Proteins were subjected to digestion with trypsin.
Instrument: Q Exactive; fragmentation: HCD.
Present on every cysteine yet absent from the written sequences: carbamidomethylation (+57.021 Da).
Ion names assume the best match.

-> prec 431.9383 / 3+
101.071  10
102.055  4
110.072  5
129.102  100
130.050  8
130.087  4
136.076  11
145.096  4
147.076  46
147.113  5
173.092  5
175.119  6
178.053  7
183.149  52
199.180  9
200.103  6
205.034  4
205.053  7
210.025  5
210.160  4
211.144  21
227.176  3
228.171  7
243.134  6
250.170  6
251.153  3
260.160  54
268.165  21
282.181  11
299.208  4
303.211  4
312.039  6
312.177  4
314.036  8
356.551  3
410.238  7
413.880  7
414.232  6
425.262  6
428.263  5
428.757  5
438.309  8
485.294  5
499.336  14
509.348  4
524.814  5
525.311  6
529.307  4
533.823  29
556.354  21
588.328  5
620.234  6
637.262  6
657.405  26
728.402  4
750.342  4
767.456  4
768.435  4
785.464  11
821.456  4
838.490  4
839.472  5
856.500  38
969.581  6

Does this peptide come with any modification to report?
No modification to report.

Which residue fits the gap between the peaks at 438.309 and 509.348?
Subtraction gives 71.039, which matches the residue mass of alanine (A) (71.037).

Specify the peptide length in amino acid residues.
Residues: 12.

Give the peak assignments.
mz,ion
129.102,y1-H2O+
856.500,y8+
533.823,y10++
657.405,y6+
211.144,b2-NH3+
556.354,y5+
499.336,y4+
282.181,internal PIA
785.464,y7+
101.071,Imm-Q
438.309,b4+
228.171,b2+
410.238,internal PIAQ
969.581,y9+
250.170,y4++
525.311,y10-NH3++
414.232,internal IAQT
147.113,y1+
839.472,y8-NH3+
524.814,y10-H2O++
428.757,y8++
485.294,y9++
303.211,y2+
767.456,y7-H2O+
210.160,b2-H2O+
838.490,y8-H2O+
509.348,b5+
768.435,y7-NH3+
130.087,y1-NH3+

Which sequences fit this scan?
KVPIAQTGPVRK (0.99)

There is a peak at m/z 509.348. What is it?
That peak, m/z 509.348, is b5+: the first 5 residues (KVPIA), charge 1+.